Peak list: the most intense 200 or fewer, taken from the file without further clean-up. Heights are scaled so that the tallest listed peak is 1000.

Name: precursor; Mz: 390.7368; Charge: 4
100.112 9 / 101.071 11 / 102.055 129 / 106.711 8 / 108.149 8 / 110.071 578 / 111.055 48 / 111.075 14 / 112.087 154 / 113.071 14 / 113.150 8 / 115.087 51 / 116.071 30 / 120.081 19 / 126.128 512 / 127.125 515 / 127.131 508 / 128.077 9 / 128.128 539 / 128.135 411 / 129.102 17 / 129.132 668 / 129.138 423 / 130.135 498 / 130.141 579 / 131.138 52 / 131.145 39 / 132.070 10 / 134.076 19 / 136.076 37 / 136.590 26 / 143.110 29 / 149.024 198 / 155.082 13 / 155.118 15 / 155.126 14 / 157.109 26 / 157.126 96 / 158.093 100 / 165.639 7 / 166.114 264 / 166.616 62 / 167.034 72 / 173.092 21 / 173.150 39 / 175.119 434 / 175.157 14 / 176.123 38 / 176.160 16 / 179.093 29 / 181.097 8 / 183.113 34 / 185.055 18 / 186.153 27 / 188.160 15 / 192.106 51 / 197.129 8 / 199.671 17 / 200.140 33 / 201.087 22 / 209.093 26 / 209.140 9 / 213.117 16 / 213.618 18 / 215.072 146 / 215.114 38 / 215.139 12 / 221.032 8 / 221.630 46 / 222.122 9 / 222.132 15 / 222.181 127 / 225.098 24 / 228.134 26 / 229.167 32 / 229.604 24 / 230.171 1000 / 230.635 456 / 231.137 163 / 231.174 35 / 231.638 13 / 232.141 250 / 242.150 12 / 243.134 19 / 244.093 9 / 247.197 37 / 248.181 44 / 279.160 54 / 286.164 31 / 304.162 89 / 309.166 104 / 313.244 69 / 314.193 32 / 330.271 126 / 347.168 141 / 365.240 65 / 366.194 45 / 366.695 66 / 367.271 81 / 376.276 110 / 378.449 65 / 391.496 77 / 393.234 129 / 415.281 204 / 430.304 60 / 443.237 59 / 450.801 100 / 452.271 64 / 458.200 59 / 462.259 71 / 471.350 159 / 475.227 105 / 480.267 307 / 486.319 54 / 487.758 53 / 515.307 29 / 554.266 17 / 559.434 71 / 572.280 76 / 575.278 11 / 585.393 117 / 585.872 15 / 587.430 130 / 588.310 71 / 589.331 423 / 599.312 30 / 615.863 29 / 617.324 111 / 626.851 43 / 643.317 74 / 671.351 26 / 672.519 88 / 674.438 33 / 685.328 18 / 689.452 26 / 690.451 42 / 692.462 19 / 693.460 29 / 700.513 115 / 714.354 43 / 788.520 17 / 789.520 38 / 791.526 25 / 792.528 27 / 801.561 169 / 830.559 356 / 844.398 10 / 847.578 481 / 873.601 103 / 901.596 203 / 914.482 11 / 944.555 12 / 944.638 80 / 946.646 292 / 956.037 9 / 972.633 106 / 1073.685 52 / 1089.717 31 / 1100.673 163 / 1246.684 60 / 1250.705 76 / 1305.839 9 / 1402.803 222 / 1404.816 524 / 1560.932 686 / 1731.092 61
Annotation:
* 175.12 = y1 +R
* 166.11 = y2^2+ +R
* 230.64 = y3^2+ +E
* 366.19 = y6^2+ +AAE
* 587.43 = b1 +[TMT6plex]-K[TMT6plex]
* 700.51 = b2 +L
* 415.28 = b3^2+ +E
* 450.80 = b4^2+ +A
* 486.32 = b5^2+ +A
* 1100.67 = b6 +E
* 157.11 = y1-H2O
* 158.09 = y1-NH3
* 314.19 = y2-NH3
* 443.24 = y3-NH3
* 221.63 = y3-H2O^2+
* 222.12 = y3-NH3^2+
* 572.28 = y4-NH3
* 643.32 = y5-NH3
* 714.35 = y6-NH3
* 559.43 = a1
* 672.52 = a2
* 801.56 = a3
* 102.06 = Imm-E
* 112.09 = Imm-R-NH3
* 230.17 = cleaved tag
* 126.13 = tag reporter
* 127.13 = tag reporter
* 127.13 = tag reporter
* 128.13 = tag reporter
* 128.14 = tag reporter
* 129.13 = tag reporter
* 129.14 = tag reporter
* 130.14 = tag reporter
* 130.14 = tag reporter
* 131.14 = tag reporter
* 131.15 = tag reporter
* 166.62 = y2^2+ M+1
* 176.12 = y1 M+1
* 222.13 = y3-H2O^2+ M+1
* 231.14 = y3^2+ M+1
* 231.17 = cleaved tag M+1
* 231.64 = y3^2+ M+2
Peptide matches:
1. [TMT6plex]-K[TMT6plex]LEAAEERR | 99%
Elemental formula: C61[13C]8H120N18[15N]2O20
Precursor error: -1.0 ppm
Bonds covered: 8 of 8
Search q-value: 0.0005
Residues the ladder does not order: none

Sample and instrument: The sample comes from Homo sapiens. The digesting enzyme was trypsin. The experiment used Q Exactive HF-X as its mass spectrometer. Note that fragments of known charge are reported as if singly charged.